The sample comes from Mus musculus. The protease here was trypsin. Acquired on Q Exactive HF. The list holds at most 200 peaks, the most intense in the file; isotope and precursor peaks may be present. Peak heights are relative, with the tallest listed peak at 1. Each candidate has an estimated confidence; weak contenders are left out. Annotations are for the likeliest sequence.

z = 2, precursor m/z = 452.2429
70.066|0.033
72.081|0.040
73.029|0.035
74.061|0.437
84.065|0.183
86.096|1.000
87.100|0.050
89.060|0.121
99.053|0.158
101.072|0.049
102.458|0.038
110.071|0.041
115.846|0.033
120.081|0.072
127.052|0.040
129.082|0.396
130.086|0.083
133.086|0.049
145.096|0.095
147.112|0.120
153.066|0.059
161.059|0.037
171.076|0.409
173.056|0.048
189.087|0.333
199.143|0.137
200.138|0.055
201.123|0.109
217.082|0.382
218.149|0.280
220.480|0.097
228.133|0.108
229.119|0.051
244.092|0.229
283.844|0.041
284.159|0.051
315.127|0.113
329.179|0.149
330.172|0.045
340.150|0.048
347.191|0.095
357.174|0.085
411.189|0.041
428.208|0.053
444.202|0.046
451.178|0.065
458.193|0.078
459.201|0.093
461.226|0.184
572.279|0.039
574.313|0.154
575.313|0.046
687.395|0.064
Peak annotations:
147.112: y1
218.149: y2
574.313: y5
687.395: y6
217.082: b2
330.172: b3
459.201: b4
200.138: y2-H2O
201.123: y2-NH3
189.087: a2
357.174: internal IEN
86.096: immonium L/I
87.100: immonium L/I isotope
575.313: y5 isotope
Proposed sequence: ESIENLAK
Estimated confidence: highly likely
Modifications: none
Intensity explained: 41%
Bond coverage: 5 of 7
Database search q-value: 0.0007
Species: Mus musculus
Observed mass: 902.471 Da
Order not shown by the fragments: E1-S2, N5-L6